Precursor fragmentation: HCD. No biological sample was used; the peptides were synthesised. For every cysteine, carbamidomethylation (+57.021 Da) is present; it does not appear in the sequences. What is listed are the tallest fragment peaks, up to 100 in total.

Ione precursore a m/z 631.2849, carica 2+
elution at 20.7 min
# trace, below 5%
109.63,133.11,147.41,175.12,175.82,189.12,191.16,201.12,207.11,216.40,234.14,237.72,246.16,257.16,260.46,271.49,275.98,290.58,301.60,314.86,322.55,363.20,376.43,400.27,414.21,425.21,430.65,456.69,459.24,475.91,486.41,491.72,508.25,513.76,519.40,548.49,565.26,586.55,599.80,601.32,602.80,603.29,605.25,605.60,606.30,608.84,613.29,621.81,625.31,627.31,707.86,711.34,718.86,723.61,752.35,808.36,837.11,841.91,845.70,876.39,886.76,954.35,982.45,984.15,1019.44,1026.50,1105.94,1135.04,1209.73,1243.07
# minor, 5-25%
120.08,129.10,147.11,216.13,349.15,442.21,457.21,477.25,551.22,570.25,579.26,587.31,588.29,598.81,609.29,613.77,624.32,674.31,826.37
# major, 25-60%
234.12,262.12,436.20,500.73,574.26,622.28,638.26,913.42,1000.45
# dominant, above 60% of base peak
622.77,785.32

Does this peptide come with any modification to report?
Negative.

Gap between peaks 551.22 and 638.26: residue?
Subtraction gives 87.04, which matches the residue mass of serine (S) (87.03).

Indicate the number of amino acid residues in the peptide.
The peptide has 10 residues.

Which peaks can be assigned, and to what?
175.12 y1 +R; 436.20 y3 +CT; 551.22 y4 +D; 638.26 y5 +S; 785.32 y6 +F; 913.42 y7 +K; 457.21 y7²⁺; 1000.45 y8 +S; 500.73 y8²⁺; 574.26 y9²⁺ +F; 262.12 b2 +NF; 349.15 b3 +S; 477.25 b4 +K; 624.32 b5 +F; 711.34 b6 +S; 826.37 b7 +D; 982.45 y8-H2O; 491.72 y8-H2O²⁺; 565.26 y9-H2O²⁺; 459.24 b4-H2O; 606.30 b5-H2O; 808.36 b7-H2O; 234.12 a2; 622.28 parent-H2O²⁺; 622.77 parent-NH3²⁺; 216.13 int. SK; 363.20 int. FSK; 120.08 imm(F)

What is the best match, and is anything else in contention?
- NFSKFSDCTR, probability 0.99